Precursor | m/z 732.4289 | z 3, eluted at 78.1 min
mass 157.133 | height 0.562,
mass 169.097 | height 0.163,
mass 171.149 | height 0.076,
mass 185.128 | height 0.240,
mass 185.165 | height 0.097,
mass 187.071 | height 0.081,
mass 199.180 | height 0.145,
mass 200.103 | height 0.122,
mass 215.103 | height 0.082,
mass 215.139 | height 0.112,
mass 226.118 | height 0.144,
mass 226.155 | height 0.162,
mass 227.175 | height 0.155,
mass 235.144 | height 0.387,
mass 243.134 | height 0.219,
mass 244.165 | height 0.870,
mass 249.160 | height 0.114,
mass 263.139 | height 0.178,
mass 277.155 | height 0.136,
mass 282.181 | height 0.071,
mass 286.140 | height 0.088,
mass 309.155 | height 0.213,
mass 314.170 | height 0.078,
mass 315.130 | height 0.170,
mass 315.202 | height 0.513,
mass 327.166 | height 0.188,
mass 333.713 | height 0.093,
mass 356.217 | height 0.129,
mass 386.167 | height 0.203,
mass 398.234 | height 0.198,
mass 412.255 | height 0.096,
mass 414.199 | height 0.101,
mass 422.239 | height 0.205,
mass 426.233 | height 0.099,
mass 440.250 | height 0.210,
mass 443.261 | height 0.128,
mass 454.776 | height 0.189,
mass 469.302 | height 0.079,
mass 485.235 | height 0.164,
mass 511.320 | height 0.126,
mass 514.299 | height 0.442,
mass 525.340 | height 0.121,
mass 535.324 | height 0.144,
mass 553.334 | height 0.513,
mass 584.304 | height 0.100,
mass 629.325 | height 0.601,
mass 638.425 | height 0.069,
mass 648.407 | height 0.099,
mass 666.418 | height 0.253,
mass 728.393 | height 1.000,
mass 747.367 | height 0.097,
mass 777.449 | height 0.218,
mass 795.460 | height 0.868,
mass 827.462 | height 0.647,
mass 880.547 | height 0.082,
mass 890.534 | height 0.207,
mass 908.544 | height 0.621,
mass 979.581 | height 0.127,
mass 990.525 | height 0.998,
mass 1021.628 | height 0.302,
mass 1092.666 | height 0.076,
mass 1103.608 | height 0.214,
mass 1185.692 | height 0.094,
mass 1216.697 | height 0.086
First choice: ALPAGTLLLELIYVVDAQAPK (confidence 99%)
Modifications: none
Chemical formula: C103H171N23O29
Share of listed intensity explained: 71%
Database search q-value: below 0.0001
Source protein: RNA polymerase-associated protein RapA (rapA, B6EPV7)
Position in protein: 809-829
Organism: Aliivibrio salmonicida
Measured neutral mass: 2194.265 Da
Peak assignments: 244.17 y2, 315.20 y3, 443.26 y4, 514.30 y5, 629.33 y6, 728.39 y7, 827.46 y8, 990.53 y9, 1103.61 y10, 1216.70 y11, 185.13 b2, 282.18 b3, 979.58 b10, 1092.67 b11, 226.16 y2-H2O, 426.23 y4-NH3, 777.45 y14-H2O²⁺, 157.13 a2, 169.10 int. PA, 187.07 int. DA, 199.18 int. LL-CO, 200.10 int. AQ, 215.10 int. VD, 215.14 int. TL, 226.12 int. PAG, 227.18 int. LL, 235.14 int. YV-CO, 243.13 int. LE, 249.16 int. IY-CO, 263.14 int. YV, 277.16 int. IY, 286.14 int. VDA, 314.17 int. VVD, 315.13 int. DAQ, 327.17 int. PAGT, 356.22 int. LLE, 386.17 int. DAQA, 414.20 int. VDAQ, 440.25 int. PAGTL, 469.30 int. LLLE, 553.33 int. PAGTLL

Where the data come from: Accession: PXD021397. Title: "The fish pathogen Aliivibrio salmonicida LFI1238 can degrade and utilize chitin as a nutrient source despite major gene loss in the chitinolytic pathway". The sample is from Aliivibrio salmonicida LFI1238. Experimental condition: strain: LFI1238; medium: minimal medium with 1% beta-chitin as sole carbon source; time: mid-exponential phase. The protease used was trypsin. Instrument: Q Exactive (fragmentation by HCD).